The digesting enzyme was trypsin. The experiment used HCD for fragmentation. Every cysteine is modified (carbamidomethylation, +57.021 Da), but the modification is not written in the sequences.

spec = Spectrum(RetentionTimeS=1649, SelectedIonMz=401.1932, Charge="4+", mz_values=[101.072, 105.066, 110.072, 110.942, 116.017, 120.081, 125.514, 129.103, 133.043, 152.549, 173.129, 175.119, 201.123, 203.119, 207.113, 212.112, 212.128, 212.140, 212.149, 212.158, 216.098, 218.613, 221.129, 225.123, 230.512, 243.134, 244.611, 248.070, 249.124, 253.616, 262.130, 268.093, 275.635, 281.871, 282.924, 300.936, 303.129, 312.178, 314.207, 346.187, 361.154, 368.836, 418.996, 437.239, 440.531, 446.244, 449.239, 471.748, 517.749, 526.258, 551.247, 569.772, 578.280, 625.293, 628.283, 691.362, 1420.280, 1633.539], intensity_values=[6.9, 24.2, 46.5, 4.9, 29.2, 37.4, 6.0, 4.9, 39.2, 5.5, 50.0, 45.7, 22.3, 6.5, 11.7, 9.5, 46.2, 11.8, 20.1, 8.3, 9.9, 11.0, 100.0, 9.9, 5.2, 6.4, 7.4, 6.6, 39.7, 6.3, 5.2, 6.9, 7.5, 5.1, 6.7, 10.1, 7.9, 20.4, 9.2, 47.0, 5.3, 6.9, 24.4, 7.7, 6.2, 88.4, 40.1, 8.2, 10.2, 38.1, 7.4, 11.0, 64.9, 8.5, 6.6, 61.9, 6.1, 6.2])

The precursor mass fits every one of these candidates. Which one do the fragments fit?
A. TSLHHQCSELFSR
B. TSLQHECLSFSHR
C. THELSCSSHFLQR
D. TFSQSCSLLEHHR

TFSQSCSLLEHHR, choice D. Totals of matched b and y ions: 1 for A, 2 for B, 2 for C and 12 for D.

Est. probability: 99%
Peak identities: 101.072 = Q immonium, 110.072 = H immonium, 120.081 = F immonium, 133.043 = C(cam) immonium, 173.129 = internal SL-CO, 175.119 = y1, 201.123 = internal SL, 216.098 = internal SQ, 221.129 = a2, 225.123 = y3^2+, 243.134 = internal LE, 248.070 = internal SC, 249.124 = b2, 303.129 = internal SQS, 312.178 = y2, 314.207 = internal SLL, 346.187 = y5^2+, 361.154 = internal CSL, 437.239 = y7-H2O^2+, 446.244 = y7^2+, 449.239 = y3, 517.749 = y8-NH3^2+, 526.258 = y8^2+, 551.247 = b5, 569.772 = y9^2+, 578.280 = y4, 625.293 = y10-NH3^2+, 691.362 = y5